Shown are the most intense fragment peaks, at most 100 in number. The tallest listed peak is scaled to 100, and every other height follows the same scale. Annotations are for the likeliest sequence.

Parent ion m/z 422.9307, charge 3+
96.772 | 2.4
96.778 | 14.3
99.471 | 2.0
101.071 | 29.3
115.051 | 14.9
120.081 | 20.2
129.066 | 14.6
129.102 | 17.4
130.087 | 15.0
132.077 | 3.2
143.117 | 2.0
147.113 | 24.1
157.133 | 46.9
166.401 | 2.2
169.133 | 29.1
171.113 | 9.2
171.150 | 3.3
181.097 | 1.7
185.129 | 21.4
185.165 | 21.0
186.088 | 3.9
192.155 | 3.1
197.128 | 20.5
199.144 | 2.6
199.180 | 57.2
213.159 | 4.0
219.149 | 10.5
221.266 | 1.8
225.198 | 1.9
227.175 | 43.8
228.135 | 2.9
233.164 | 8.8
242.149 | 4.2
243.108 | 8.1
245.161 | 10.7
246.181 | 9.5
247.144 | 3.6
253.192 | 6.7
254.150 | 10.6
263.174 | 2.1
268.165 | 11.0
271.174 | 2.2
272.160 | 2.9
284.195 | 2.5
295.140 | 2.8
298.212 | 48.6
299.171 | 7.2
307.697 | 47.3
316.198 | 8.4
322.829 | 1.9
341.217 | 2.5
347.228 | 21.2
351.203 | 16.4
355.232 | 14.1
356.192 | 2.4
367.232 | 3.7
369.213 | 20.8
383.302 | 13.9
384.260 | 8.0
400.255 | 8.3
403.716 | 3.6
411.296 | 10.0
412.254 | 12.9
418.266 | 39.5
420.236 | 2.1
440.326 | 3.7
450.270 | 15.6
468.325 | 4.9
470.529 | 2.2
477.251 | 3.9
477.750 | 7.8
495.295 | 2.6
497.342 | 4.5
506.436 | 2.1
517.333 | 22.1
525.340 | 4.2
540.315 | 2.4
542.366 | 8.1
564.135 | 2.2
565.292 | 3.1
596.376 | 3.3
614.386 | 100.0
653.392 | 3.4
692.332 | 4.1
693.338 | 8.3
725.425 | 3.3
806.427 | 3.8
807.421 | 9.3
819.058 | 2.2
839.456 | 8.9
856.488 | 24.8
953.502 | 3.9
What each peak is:
m/z 147.11: y1
m/z 246.18: y2
m/z 347.23: y3
m/z 418.27: y4
m/z 517.33: y5
m/z 614.39: y6
m/z 307.70: y6++
m/z 856.49: y9
m/z 227.18: b2
m/z 298.21: b3
m/z 411.30: b4
m/z 525.34: b6
m/z 653.39: b7
m/z 129.10: y1-H2O
m/z 130.09: y1-NH3
m/z 400.26: y4-H2O
m/z 596.38: y6-H2O
m/z 725.43: y7-NH3
m/z 839.46: y9-NH3
m/z 420.24: y9-NH3++
m/z 199.18: a2
m/z 383.30: a4
m/z 497.34: a6
m/z 115.05: int(GG)
m/z 143.12: int(IG-CO)
m/z 157.13: int(LA-CO)
m/z 169.13: int(PV-CO)
m/z 171.11: int(IG)
m/z 185.13: int(LA)
m/z 186.09: int(GQ)
m/z 197.13: int(PV)
m/z 228.14: int(IGG)
m/z 242.15: int(AIG)
m/z 243.11: int(GGQ)
m/z 254.15: int(VAT-H2O)
m/z 268.17: int(PVA)
m/z 272.16: int(VAT)
m/z 299.17: int(AIGG)
m/z 355.23: int(LAIG)
m/z 356.19: int(IGGQ)
m/z 369.21: int(PVAT)
m/z 101.07: immonium Q
Peptide matches:
  LLAIGGQPVATVK: 0.99
Formula: C58H103N15O16
Theoretical neutral mass: 1265.7707 Da
Precursor error: -0.4 ppm
Matched intensity: 73%
Bond coverage: 10 of 12
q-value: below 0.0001
Protein's organism: Bacillus subtilis

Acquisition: The study covers Escherichia coli and Bacillus subtilis subsp. subtilis 6051-HGW. Enzyme used for proteolysis: trypsin. MS/MS on Q Exactive Plus, fragmentation by HCD.